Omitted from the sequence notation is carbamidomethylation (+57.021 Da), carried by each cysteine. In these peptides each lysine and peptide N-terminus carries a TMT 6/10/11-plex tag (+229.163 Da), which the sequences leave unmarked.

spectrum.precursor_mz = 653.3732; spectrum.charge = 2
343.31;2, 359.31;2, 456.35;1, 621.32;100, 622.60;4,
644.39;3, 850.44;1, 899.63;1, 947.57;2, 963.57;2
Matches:
  IIGSM[+15.9949]AEALR (confidence 90%)
Modified residues: oxidation on M5 | Molecular formula: C53[13C]4H101N14[15N]O17S | Monoisotopic mass: 1304.7325 Da | Precursor error: -0.5 ppm | Share of listed intensity explained: 11% | Bonds covered: 3 of 9 | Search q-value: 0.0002 | Source protein: Citrate lyase alpha chain (PAPYR_9652, A0ABQ8U7X2) | Position in protein: 68-77 | Taxon: Paratrimastix pyriformis | Precursor neutral mass: 1304.732 Da | Residues the ladder does not order: G3-E7, A8-R10
Peak labels: parent-H2O^2+ 644.39; y9 963.57; b1 343.31; b7 947.57; y3 359.31; b2 456.35; y8 850.44

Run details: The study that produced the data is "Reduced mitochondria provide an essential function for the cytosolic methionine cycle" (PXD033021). The sample originates from Paratrimastix pyriformis. Recorded for this sample: material: cells; tmt channels: differential centrifugation subcellular fractions (LOPIT). Proteins were subjected to digestion with trypsin. Spectra from Orbitrap Fusion, fragmentation method CID. Fragment masses are of low resolution, good to about 0.5 m/z.